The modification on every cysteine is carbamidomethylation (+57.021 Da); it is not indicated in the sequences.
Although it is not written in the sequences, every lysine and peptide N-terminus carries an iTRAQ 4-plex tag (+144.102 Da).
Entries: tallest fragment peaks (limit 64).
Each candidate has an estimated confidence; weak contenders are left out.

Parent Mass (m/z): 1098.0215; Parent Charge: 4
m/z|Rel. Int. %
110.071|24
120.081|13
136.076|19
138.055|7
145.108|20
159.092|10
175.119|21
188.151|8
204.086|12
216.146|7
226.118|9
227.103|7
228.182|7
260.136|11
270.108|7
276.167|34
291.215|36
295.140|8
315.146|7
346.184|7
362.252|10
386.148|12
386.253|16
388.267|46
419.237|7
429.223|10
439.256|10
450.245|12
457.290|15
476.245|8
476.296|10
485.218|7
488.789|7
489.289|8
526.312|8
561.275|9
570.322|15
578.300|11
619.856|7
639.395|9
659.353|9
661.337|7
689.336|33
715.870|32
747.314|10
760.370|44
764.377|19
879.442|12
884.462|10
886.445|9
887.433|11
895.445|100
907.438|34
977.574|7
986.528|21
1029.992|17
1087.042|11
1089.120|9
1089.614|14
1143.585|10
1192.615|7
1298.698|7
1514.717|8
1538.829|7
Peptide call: SNTGGQAFPQCVFDHWQILPGDPFDNSSRPSQVVAETR
Estimated confidence: 0.90
Could also be: nothing close
Modified residues: only the fixed ones
Molecular formula: C189[13C]3H286N55[15N]O61S
Precursor mass error: -5.0 ppm
Share of listed intensity explained: 57%
Backbone bonds with an ion: 12 of 37
Taxon: Mus musculus
Measured neutral mass: 4388.057 Da
Residues whose order the peaks leave open: S1-N2, T3-G5, P9-L19, P20-D22, P23-D25, N26-R29, P30-V34, A35-E36
Annotated peaks: 110.071 immonium H, 120.081 immonium F, 145.108 tag ion, 159.092 immonium W, 175.119 y1, 226.118 internal-PQ, 270.108 internal-PGD, 276.167 y2, 315.146 internal-WQ, 346.184 b2, 386.148 internal-PQC, 419.237 a3, 429.223 b3-18, 476.245 y4, 485.218 internal-PQCV, 561.275 b5, 661.337 a6, 689.336 b6, 715.870 y13(2+), 747.314 internal-PQCVFD, 760.370 b7, 764.377 y14-18(2+), 879.442 a8, 886.445 y16-18(2+), 895.445 y16(2+), 907.438 b8, 986.528 y9, 1029.992 y19(2+)

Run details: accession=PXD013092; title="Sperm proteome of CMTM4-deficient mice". The sample is from Mus musculus. Protease: trypsin. What were the spectra measured on? Q Exactive.